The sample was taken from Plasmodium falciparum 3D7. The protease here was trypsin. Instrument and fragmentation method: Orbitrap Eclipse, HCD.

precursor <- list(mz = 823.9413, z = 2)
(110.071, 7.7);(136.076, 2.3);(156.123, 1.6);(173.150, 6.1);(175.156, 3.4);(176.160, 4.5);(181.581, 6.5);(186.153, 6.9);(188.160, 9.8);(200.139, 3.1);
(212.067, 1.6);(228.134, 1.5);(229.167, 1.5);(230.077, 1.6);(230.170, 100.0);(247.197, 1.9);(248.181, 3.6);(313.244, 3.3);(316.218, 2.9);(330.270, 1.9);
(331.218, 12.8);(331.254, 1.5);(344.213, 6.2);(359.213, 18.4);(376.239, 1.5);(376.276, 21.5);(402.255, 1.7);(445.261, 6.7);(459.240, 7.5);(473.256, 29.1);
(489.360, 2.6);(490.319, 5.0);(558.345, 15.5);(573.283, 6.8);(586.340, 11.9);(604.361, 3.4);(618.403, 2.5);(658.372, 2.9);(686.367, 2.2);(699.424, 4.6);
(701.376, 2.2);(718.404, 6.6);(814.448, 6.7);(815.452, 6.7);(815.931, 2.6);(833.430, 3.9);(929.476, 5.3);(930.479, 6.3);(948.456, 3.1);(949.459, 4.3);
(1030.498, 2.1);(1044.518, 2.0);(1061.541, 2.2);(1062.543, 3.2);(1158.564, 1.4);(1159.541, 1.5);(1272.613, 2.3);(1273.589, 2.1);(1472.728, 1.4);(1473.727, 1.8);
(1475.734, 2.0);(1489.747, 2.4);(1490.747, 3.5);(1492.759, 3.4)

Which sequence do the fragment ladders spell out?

From precursor m/z 823.9413 and charge 2+, the neutral mass comes to 1645.868 Da.

Start at 19.018 (water plus a proton) and follow the y series from the C-terminus:
y1 376.276: +357.258 = K(+229.16)
y2 490.319: +114.043 = N
y3 604.361: +114.042 = N
y4 718.404: +114.043 = N
y5 833.430: +115.026 = D
y6 948.456: +115.026 = D
y7 1061.541: +113.085 = L/I
Remainder from the last y ion to MH+: 585.33 = a stretch that the mass alone does not identify

We read the b series from the N-terminus, starting from a proton (1.007):
b1 359.213: +358.206 = E with the terminal +229.16
b2 473.256: +114.043 = N
b3 586.340: +113.084 = L/I
b4 699.424: +113.084 = L/I
b5 814.448: +115.024 = D
b6 929.476: +115.028 = D

Peptide match (tmt)-ENIIDDNNNK(tmt); calc. mass 1645.868 Da. The mass differences alone cannot distinguish L from I.

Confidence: 99%
Peak annotations: 376.276 is y1, 490.319 is y2, 604.361 is y3, 718.404 is y4, 833.430 is y5, 948.456 is y6, 1061.541 is y7, 359.213 is b1, 473.256 is b2, 586.340 is b3, 699.424 is b4, 814.448 is b5, 929.476 is b6, 701.376 is y4-17, 1044.518 is y7-17, 331.218 is a1, 445.261 is a2, 558.345 is a3, 230.170 is tag ion, 815.452 is b5 iso1